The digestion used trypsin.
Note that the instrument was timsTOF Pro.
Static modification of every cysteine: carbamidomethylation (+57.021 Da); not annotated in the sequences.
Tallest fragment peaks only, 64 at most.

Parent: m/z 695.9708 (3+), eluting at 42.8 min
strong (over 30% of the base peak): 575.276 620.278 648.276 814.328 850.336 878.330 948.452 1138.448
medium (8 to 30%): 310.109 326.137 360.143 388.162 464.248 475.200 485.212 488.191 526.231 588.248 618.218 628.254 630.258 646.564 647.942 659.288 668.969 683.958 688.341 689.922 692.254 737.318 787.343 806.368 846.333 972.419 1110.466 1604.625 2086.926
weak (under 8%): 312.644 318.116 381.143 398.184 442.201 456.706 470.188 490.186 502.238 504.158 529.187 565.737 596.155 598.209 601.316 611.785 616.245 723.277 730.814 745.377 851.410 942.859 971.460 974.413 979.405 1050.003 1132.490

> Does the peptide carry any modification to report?
Yes. To be listed: oxidation on M4 and oxidation on M5.

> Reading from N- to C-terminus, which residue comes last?
The residue is lysine (K).

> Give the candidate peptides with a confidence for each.
YPHM(ox)M(ox)WPYPYSHYPGK (99%)

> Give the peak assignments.
int YSH at 388.162, b3 at 398.184, y4 at 464.248, int PYSH at 485.212, b7^2 at 488.191, int PHM(ox)M(ox) at 529.187, y5 at 601.316, int HM(ox)M(ox)W at 618.218, b5-64 at 628.254, int PYSHY at 648.276, y6 at 688.341, b5 at 692.254, b6-64 at 814.328, a6 at 850.336, y7 at 851.410, b6 at 878.330, y8 at 948.452, b8 at 1138.448, b12-18 at 1604.625